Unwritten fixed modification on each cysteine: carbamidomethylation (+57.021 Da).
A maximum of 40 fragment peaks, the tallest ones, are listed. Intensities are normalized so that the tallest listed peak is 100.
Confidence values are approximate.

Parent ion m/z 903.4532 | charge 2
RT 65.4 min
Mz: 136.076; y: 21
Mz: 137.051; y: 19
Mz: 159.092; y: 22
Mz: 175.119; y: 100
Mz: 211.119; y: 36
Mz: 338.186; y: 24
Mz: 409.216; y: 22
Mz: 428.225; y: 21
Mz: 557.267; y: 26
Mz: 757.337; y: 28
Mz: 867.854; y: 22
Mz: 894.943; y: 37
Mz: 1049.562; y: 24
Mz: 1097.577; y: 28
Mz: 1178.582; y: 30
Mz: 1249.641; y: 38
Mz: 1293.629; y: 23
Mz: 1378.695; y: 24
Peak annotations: 175.119 is y1, 338.186 is y2, 409.216 is y3, 1049.562 is y8, 1178.582 is y9, 1249.641 is y10, 1378.695 is y11, 428.225 is b4, 557.267 is b5, 757.337 is b7, 1097.577 is b10, 211.119 is b2-NH3, 894.943 is prec-NH3 2+, 136.076 is immonium Y, 159.092 is immonium W
Best hit: ARAEEAEQIVNWAYR (99%)
Modified residues: none
Elemental formula: C79H120N24O25
Calculated mass: 1804.8856 Da
Error: +3.4 ppm
Bonds covered: 8 of 14
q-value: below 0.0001
Source protein: serine-type D-Ala-D-Ala carboxypeptidase (Pden_2143, A1B3Z1)
Position in protein: 255-269
Organism: Paracoccus denitrificans

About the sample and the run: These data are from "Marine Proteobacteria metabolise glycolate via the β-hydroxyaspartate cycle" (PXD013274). This one is from Paracoccus denitrificans PD1222. Sample details: strain: PD1222; material: cells; time: mid-exponential phase; extract: SDS lysate, tryptic peptides (SP3). Protease: trypsin. MS/MS acquired on Q Exactive.